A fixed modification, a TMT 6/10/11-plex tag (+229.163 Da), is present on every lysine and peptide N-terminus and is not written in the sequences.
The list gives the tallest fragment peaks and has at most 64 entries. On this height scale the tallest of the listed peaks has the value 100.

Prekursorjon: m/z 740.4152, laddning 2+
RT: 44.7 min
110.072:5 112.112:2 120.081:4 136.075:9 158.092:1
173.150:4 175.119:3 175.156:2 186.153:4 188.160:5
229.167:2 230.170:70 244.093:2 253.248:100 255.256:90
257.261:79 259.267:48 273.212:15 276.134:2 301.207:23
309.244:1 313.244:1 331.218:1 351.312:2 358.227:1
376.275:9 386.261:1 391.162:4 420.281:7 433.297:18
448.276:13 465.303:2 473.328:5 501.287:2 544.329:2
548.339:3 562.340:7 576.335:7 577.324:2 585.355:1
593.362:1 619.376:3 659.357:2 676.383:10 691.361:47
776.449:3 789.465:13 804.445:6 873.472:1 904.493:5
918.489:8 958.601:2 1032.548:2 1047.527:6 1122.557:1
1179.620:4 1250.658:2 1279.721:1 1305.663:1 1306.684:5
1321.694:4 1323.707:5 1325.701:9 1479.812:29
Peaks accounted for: 120.08 is imm. F, 230.17 is tag ion, 273.21 is a1, 301.21 is b1, 376.28 is y1, 391.16 is FQD internal, 420.28 is a2, 433.30 is y2, 448.28 is b2, 544.33 is y3-H2O, 548.34 is a3, 562.34 is y3, 576.34 is b3, 659.36 is y4-NH3, 676.38 is y4, 691.36 is b4, 776.45 is a5, 789.47 is y5, 804.45 is b5, 904.49 is y6, 918.49 is b6, 1032.55 is y7, 1047.53 is b7, 1179.62 is y8, 1479.81 is prec
Potential peptides:
- AFQDLNEGK [0.99]
PTMs: only the fixed ones
Mass error: +1.6 ppm
Matched intensity: 43%
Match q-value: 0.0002
Protein match: Enoyl reductase (ER) domain-containing protein (KIW84_071086, A0A9D4ZVF1)
Position in protein: 409-417

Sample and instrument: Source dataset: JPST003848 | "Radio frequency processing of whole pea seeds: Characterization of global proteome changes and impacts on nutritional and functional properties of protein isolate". Sample: Lathyrus oleraceus subsp. oleraceus. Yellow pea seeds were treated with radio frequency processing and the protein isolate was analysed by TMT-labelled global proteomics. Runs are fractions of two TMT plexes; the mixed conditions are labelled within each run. Experimental condition: material: seed protein isolate. The enzyme used for digestion was trypsin. The instrument was Q Exactive.